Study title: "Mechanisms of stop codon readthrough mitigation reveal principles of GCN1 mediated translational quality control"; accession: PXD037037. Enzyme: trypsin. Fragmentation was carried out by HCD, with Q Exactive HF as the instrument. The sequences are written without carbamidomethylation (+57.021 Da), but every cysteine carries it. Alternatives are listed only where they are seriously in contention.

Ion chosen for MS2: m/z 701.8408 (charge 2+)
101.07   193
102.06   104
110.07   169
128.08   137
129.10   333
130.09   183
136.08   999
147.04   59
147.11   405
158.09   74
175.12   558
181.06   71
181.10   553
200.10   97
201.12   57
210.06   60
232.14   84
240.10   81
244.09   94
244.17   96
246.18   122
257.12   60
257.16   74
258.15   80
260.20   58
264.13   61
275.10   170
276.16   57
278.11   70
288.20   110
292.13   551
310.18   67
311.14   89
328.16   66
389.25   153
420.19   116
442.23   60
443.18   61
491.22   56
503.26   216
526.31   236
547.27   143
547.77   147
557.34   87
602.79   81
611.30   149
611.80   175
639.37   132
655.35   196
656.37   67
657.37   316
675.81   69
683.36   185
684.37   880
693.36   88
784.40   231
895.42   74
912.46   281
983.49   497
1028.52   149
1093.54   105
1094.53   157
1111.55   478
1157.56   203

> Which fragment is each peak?
175.12 is y1; 288.20 is y2; 389.25 is y3; 526.31 is y4; 655.35 is y5; 784.40 is y6; 912.46 is y7; 983.49 is y8; 1111.55 is y9; 292.13 is b2; 420.19 is b3; 491.22 is b4; 158.09 is y1-NH3; 895.42 is y7-NH3; 1093.54 is y9-H2O; 1094.53 is y9-NH3; 547.27 is y9-H2O++; 547.77 is y9-NH3++; 611.30 is y10-H2O++; 611.80 is y10-NH3++; 275.10 is b2-NH3; 264.13 is a2; 200.10 is internal-QA; 257.12 is internal-QQ; 101.07 is immonium Q; 102.06 is immonium E; 110.07 is immonium H; 136.08 is immonium Y

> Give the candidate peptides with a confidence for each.
YQQAQEEHTLR (very high, 99%)

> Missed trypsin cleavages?
No, none.

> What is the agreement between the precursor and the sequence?
Theory gives m/z 701.8391; the error is then +2.4 ppm.

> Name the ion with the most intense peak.
The ion observed at m/z 136.08 is immonium Y. It represents the immonium ion of tyrosine.